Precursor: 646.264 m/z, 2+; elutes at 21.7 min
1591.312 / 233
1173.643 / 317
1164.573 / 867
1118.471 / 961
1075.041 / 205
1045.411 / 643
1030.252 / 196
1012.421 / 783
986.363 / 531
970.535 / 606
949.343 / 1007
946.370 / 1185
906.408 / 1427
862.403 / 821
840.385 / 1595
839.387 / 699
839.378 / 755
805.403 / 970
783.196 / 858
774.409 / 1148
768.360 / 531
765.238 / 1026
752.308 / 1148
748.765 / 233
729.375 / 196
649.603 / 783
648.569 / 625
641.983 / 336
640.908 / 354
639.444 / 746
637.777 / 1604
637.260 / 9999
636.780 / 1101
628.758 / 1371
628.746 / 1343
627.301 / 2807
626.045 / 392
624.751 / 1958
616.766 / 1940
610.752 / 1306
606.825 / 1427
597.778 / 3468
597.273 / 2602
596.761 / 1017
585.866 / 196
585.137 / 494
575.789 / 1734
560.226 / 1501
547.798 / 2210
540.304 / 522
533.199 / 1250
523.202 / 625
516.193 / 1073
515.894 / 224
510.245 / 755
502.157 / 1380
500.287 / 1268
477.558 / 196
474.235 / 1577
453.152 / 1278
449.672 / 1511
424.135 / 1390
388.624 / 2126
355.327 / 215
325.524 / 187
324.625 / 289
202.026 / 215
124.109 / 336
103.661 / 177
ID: ERS[+79.9663]PDSFSMR
Reliability: 90%
Modifications: phosphorylation on S3; Chemical formula: C49H79N16O21PS; Backbone bonds with an ion: 3 of 9; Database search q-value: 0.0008; From protein: X-linked retinitis pigmentosa GTPase regulator (RPGR, Q92834); Residues: 416-425; Protein's organism: Homo sapiens
Fragment ions: 637.260 precursor-H2O(2+) | 597.778 precursor-H3PO4(2+) 13C | 627.301 y5 | 597.273 precursor-H3PO4(2+) | 453.152 b3 | 839.378 y7 | 986.363 b8

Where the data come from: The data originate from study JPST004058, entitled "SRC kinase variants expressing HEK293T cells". The sample is from Homo sapiens. The sample: strain: HEK293T; material: cell lysate; extract: TiO2 phosphopeptide enrichment. The sample was digested using trypsin.